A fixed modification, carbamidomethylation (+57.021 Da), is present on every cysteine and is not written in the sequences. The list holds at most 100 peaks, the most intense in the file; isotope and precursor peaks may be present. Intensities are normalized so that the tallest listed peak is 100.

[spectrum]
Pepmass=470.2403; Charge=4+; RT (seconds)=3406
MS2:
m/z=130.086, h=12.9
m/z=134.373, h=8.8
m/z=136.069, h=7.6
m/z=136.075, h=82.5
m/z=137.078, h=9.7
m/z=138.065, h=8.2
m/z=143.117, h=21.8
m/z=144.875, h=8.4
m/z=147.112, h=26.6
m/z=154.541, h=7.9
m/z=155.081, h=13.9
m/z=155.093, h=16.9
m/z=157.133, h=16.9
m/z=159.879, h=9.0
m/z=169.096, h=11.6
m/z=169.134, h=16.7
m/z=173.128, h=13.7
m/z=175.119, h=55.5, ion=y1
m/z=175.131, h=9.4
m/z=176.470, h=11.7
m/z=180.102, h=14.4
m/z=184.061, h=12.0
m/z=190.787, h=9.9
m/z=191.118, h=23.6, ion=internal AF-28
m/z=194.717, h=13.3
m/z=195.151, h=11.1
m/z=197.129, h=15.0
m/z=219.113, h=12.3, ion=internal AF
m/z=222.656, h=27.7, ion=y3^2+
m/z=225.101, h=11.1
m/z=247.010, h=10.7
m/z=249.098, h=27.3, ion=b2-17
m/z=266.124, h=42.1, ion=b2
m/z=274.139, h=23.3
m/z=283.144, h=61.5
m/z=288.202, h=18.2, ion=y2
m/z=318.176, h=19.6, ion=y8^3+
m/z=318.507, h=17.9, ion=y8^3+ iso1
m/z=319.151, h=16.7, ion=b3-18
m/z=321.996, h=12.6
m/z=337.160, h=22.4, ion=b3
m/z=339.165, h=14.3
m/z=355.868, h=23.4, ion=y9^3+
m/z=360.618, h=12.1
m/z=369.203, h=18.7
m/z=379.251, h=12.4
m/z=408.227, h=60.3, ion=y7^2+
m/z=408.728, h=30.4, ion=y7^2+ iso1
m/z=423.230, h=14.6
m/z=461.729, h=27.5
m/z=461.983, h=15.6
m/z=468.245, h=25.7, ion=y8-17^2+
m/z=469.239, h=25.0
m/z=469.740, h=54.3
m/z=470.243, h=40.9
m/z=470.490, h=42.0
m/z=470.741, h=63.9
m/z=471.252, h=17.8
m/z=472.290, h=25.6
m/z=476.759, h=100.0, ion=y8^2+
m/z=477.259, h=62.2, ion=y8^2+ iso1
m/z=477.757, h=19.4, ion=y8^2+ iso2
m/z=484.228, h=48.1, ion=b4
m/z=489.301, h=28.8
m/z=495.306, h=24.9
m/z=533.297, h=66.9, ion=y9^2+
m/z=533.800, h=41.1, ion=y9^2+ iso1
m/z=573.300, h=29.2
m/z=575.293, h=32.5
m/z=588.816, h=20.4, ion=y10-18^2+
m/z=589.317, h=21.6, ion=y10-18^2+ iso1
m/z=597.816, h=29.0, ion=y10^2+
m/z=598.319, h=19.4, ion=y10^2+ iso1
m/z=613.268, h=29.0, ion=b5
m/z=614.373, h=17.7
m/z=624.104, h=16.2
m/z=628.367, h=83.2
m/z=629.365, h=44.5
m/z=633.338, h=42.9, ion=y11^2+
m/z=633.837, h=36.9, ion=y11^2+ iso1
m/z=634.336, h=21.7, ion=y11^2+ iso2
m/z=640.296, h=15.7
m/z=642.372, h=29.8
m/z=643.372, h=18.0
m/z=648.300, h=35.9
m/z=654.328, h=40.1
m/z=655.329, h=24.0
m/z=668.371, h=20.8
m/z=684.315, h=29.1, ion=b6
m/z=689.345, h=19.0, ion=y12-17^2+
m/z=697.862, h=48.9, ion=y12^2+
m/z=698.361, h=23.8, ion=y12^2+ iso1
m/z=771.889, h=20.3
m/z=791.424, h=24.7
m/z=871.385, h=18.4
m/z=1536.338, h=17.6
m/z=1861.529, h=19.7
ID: HQAFEAELHANADRIR
Certainty: secure, 99%
Modified residues: none
Chemical formula: C80H124N28O25
Calculated mass: 1876.9292 Da
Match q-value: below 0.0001
Protein match: Spectrin alpha chain, non-erythrocytic 1 (Sptan1, P16546)
Residues: 1592-1607
Residues the ladder does not order: H1-Q2, A10-D13

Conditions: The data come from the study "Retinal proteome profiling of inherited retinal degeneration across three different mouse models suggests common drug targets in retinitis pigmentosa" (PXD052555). The sample was prepared from Mus musculus. Sample details: material: retina; genotype: Pde6b rd10 homozygous; health: retinitis pigmentosa model; time: postnatal day 38; setting: dark rearing to postnatal day 28, then cyclic light rearing for 9 days; sex: male. Proteolytic enzyme: trypsin. Peptides were fragmented with HCD and the spectra were recorded on Q Exactive.